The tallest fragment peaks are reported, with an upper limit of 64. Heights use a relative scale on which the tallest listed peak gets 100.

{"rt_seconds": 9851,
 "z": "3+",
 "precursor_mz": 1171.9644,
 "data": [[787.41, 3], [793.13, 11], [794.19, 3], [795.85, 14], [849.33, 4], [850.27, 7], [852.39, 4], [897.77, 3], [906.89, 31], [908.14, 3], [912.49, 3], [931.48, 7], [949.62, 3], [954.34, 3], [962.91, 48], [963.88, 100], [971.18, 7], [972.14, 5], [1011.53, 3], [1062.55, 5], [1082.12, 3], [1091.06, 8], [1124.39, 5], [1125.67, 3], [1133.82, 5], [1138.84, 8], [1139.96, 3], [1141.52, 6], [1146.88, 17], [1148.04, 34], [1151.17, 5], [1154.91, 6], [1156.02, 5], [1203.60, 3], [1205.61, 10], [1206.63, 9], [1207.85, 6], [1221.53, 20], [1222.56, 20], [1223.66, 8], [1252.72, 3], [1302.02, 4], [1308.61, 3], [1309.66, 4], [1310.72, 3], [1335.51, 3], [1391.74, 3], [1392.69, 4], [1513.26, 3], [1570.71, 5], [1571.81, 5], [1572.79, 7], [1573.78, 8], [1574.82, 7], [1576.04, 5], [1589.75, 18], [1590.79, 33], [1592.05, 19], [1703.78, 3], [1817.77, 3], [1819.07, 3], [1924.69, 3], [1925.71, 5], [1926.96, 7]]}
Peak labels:
1221.53: y8
1391.74: y10 +GI
1589.75: y12 +PT
795.85: y12^2
1308.61: b10
793.13: b12^2 +M[Oxidation]E
906.89: b14^2 +LN
962.91: b15^2 +L
1011.53: b16^2 +P
1091.06: b18^2 +TG
1146.88: b19^2 +I
1309.66: b22^2 +P[Oxidation]IV
Call: [TMT6plex]-HLEGLSEEAIM[Oxidation]ELNLPTGIP[Oxidation]IVYELDK[TMT6plex], low, 45%; alternatively none of these, low, 55%
Measured neutral mass: 3512.871 Da

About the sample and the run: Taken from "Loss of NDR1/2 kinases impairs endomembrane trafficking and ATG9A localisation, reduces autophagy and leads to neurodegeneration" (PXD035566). Species of origin: Mus musculus. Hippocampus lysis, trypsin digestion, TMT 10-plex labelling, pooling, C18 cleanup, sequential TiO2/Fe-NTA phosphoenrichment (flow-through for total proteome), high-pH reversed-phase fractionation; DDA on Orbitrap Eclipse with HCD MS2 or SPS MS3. The sample: strain: C57BL/6J background; material: hippocampus; time: postnatal day 20; extract: total proteome (phospho-enrichment flow-through), high-pH reversed-phase fraction; tmt mix: 5 control and 5 Ndr1/2 double knockout hippocampi; fraction: high-pH fraction 4. Cleavage enzyme: trypsin. MS/MS on Orbitrap Eclipse, fragmentation by CID. Fragment tolerance: 0.5 m/z.